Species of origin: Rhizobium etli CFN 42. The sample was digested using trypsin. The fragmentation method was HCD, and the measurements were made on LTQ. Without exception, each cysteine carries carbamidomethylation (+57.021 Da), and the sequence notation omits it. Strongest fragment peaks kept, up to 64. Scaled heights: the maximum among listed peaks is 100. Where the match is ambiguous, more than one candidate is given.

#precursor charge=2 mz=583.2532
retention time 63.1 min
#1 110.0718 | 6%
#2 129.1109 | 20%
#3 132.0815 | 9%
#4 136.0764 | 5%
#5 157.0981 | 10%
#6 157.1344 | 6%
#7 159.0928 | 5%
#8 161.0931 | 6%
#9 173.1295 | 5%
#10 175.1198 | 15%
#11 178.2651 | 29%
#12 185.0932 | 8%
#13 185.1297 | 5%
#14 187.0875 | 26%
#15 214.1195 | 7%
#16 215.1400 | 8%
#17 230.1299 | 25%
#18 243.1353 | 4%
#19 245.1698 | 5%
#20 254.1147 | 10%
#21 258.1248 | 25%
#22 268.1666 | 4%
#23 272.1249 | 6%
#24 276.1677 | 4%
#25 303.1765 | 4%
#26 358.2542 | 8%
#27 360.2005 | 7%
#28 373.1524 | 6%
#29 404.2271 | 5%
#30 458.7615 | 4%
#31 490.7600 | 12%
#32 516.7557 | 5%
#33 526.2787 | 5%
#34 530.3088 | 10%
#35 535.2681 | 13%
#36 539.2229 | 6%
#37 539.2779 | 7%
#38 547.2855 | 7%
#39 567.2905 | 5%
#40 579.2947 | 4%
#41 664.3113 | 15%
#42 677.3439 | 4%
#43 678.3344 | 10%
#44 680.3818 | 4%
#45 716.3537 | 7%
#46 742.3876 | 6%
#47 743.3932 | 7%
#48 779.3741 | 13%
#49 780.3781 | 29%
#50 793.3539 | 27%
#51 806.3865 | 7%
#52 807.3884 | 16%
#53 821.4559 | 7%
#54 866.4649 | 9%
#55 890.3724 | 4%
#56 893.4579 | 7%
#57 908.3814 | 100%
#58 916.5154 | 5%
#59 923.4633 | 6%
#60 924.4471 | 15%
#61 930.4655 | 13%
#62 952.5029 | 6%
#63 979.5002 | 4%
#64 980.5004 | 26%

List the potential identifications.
{"AWDEEMQTR": "firm, 99%"}

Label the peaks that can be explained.
ion	m/z
y1	175.1198
y2	276.1677
y3	404.2271
y4	535.2681
y5	664.3113
y6	793.3539
y7	908.3814
b2	258.1248
b3	373.1524
y7-18	890.3724
y8-17(2+)	539.2229
a2	230.1299
immonium W	159.0928

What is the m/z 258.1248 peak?
Ion b2 is the peak at m/z 258.1248: the first 2 residues (AW), charge 1+.